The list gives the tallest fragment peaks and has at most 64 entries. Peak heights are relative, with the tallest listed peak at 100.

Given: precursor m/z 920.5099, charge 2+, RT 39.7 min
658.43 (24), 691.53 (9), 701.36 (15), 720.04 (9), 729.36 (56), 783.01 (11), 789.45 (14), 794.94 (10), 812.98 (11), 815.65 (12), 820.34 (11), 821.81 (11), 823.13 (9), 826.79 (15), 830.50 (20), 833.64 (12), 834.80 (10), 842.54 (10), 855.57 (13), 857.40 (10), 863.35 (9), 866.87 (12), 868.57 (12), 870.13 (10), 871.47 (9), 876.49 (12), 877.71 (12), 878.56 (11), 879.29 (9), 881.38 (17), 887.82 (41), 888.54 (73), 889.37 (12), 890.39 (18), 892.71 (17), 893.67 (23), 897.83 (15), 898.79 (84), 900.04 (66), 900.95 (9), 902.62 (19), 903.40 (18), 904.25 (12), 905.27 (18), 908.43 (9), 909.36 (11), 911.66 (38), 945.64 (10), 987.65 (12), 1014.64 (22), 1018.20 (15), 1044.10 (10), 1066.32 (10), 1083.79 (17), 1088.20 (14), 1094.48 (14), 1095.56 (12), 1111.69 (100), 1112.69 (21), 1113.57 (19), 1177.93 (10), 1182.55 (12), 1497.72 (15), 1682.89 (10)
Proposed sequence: (+229.16)-LSC(+125.05)APPPPIHAINR
Confidence in the match: secure
Theoretical neutral mass: 1839.0028 Da
Error: +1.3 ppm
Share of listed intensity explained: 26%
Source protein: Solute carrier family 23 member 2 (Slc23a2, Q9EPR4)
Protein's organism: Mus musculus
Neutral mass: 1839.005 Da
Order not shown by the fragments: S2-C3, P8-R14
Labelled peaks:
mz,ion
820.34,y7
1014.64,y9
1111.69,y10
1182.55,y11
1497.72,y13
658.43,b3
729.36,b4
701.36,a4
911.66,parent-18^2+
1112.69,y10 M+1

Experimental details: Origin (species): Mus musculus. Proteins were cut into peptides with trypsin. Acquired on LTQ Orbitrap Velos with CID. Fragments were measured at unit resolution, so match them within 0.5 m/z.